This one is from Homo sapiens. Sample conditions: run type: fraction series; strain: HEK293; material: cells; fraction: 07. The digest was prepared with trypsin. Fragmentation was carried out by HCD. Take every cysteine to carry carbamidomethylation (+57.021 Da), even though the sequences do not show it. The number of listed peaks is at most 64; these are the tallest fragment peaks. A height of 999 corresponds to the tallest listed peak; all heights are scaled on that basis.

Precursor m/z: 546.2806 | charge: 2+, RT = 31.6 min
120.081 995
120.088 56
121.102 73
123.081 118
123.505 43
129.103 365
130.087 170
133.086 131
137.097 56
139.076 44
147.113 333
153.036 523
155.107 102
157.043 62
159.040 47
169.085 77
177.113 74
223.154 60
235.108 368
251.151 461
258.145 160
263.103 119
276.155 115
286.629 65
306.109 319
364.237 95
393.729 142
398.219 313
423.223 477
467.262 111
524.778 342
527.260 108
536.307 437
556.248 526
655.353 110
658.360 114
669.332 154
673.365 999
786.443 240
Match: (+43.01)-DFLHLFEK - high
Modifications: carbamylation on the N-terminus; Molecular formula: C52H74N12O14; Matched intensity: 74%; From protein: GTP-binding protein 10 (GTPBP10, A4D1E9); Precursor neutral mass: 1090.547 Da; Residues the ladder does not order: none
Marked peaks:
147.113: y1
276.155: y2
423.223: y3
536.307: y4
673.365: y5
786.443: y6
393.729: y6^2
467.262: y7^2
159.040: b1
306.109: b2
556.248: b4
669.332: b5
129.103: y1-H2O
130.087: y1-NH3
258.145: y2-H2O
655.353: y5-H2O
223.154: int. LH-CO
251.151: int. LH
364.237: int. LHL
398.219: int. FLH
527.260: int. HLFE
120.081: immonium F